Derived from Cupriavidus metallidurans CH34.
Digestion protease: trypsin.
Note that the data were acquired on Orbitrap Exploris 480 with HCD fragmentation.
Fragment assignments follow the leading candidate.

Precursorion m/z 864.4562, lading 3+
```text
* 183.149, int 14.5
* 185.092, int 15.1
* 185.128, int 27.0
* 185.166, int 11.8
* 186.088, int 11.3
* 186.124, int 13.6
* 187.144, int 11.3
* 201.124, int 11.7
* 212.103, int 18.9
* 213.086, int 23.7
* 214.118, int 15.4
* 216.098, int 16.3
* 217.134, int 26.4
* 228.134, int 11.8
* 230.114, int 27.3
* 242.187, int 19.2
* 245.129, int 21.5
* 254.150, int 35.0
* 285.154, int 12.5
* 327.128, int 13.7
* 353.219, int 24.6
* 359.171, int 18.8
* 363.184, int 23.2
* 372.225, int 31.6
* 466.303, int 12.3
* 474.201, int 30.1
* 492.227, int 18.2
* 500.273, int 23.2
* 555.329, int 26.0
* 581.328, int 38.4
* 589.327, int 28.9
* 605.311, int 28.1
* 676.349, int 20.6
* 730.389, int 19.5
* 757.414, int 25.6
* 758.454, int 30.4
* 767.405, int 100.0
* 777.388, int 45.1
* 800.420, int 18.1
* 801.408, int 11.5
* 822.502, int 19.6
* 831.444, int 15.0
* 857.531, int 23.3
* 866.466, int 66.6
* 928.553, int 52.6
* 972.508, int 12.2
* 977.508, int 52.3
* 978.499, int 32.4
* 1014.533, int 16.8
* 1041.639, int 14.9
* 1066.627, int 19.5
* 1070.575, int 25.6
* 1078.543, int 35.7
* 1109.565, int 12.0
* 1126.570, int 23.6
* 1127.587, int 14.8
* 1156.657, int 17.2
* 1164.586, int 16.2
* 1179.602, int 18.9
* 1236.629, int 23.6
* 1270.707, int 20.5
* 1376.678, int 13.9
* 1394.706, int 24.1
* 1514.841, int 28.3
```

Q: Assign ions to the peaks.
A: {"y3 +MGR": 363.184, "y4 +E": 492.227, "y5 +L": 605.311, "y6 +A": 676.349, "y7 +T": 777.388, "y9 +LS": 977.508, "y10 +T": 1078.543, "y11 +T": 1179.602, "y12 +G": 1236.629, "y14 +GT": 1394.706, "b2 +LK": 242.187, "b8": 822.502, "b10 +PF": 1066.627, "b15++": 757.414, "y14-H2O": 1376.678, "int GTG": 216.098, "int PGV": 254.150, "int PGVV": 353.219, "int PGVVL": 466.303, "int PGVVLD": 581.328}

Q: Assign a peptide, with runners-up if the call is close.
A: LKPGVVLDPFMGTGTTLSTALEMGR
Estimated probability: 0.99

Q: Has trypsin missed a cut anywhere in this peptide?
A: Zero.

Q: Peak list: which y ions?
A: y3, y4, y5, y6, y7, y9, y10, y11, y12 and y14.